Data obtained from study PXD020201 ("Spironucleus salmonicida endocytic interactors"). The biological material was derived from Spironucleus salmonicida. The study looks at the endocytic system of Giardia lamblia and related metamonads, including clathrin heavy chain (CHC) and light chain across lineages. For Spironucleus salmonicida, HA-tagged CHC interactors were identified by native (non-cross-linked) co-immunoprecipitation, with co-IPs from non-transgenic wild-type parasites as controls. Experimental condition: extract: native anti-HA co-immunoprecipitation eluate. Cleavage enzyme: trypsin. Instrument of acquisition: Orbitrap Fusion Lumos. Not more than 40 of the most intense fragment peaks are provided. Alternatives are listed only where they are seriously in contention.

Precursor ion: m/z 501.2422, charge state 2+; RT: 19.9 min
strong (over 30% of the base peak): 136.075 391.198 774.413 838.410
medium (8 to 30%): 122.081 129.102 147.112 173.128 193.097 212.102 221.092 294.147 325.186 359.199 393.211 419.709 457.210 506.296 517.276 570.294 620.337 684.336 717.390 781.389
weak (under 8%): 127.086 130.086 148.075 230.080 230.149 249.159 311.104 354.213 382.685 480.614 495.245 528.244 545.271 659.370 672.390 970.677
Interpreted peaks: y1-H2O = 129.102; y1-NH3 = 130.086; imm(Y) = 136.075; y1 = 147.112; a2 = 193.097; internal PN = 212.102; b2 = 221.092; y2-CH4SO = 230.149; y2 = 294.147; internal YM(+15.99) = 311.104; internal PNL = 325.186; y6-CH4SO 2+ = 359.199; y6-NH3 2+ = 382.685; y6 2+ = 391.198; y3-CH4SO = 393.211; y7 2+ = 419.709; y3 = 457.210; y4-CH4SO = 506.296; a5 = 517.276; b5-NH3 = 528.244; b5 = 545.271; y4 = 570.294; y5-CH4SO = 620.337; y5 = 684.336; y6-CH4SO = 717.390; y7-CH4SO = 774.413; y6 = 781.389; y7 = 838.410
Likeliest peptide: YGPNLYM(+15.99)K (very strong, 99%)
Modified residues: oxidation on M7
Chemical formula: C46H68N10O13S
Calculated monoisotopic mass: 1000.4688 Da
Mass error: +1.0 ppm
Intensity explained: 88%
Backbone bonds with an ion: 7 of 7
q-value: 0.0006
From protein: glutamine--tRNA ligase (SS50377_18464, V6LCI5)
Protein's organism: Spironucleus salmonicida
Measured neutral mass: 1000.470 Da